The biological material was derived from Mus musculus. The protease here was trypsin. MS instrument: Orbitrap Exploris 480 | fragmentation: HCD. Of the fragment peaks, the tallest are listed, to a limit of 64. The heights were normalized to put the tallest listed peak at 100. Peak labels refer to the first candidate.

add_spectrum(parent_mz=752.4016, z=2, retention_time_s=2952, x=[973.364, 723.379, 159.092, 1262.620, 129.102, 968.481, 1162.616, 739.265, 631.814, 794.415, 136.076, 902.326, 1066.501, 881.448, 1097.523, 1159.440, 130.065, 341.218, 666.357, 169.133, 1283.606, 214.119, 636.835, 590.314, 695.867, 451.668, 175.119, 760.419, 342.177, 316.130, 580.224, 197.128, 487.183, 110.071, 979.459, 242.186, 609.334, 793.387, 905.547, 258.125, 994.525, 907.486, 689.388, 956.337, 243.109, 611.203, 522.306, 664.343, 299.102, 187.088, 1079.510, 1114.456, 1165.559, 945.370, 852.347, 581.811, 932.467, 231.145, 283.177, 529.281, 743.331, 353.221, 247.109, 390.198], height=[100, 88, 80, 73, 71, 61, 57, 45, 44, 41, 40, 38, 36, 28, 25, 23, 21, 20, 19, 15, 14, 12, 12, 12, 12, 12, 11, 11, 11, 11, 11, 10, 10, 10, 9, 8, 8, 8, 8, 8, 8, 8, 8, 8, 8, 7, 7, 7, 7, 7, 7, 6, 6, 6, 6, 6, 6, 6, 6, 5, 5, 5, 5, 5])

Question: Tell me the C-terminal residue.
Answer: That is arginine (R).

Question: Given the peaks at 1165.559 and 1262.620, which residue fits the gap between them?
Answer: Taking the difference yields 97.061, in agreement with proline (P), residue mass 97.053.

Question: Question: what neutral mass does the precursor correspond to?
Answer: 1502.789 Da, found by subtracting 1.00728 from the m/z and multiplying the difference by 2.

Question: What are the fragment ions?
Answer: 175.119 [y1], 664.343 [y6], 793.387 [y7], 979.459 [y8], 1066.501 [y9], 1165.559 [y10], 1262.620 [y11], 631.814 [y11^2], 695.867 [y12^2], 242.186 [b2], 159.092 [W immonium]

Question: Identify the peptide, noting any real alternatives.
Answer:
  IKPVSWETGISMR, 99%